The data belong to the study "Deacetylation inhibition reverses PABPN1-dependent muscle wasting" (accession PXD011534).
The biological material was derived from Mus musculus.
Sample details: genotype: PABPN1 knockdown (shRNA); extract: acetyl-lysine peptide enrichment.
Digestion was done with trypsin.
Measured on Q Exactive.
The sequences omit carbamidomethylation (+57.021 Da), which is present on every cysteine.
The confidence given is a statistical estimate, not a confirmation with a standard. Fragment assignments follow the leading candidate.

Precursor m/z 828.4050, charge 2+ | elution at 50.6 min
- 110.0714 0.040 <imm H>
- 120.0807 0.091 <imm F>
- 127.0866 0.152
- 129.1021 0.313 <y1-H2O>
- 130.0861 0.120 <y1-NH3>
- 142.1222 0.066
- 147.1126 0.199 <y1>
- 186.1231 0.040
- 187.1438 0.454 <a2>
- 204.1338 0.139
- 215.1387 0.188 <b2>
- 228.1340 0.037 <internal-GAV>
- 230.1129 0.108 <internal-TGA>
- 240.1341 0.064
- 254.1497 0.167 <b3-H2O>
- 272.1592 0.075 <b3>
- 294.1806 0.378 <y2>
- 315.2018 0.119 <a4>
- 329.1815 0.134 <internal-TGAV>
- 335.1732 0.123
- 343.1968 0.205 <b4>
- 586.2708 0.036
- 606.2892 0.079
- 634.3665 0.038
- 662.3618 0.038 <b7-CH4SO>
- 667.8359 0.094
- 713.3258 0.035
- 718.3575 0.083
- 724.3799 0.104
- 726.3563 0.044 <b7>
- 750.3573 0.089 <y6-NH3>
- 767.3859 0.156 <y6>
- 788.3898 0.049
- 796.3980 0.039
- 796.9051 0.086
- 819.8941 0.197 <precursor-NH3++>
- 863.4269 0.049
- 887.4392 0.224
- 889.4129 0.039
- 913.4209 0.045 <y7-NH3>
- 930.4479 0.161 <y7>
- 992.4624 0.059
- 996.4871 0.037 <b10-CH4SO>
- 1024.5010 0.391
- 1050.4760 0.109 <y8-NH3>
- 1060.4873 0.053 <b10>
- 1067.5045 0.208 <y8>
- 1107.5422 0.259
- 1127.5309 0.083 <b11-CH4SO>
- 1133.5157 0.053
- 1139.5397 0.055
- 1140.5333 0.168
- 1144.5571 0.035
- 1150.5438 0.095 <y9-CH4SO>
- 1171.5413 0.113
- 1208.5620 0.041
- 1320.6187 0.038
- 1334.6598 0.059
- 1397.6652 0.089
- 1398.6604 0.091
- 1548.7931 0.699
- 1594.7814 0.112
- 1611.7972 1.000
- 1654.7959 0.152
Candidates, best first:
1. LTGAVM[+15.9949]HYGNMK[+43.0058]FK	probable
Mods: oxidation on M6 and carbamylation on K12
Calculated mass: 1654.7960 Da
Mass error: -0.3 ppm
Intensity explained: 44%
Backbone bonds with an ion: 9 of 13
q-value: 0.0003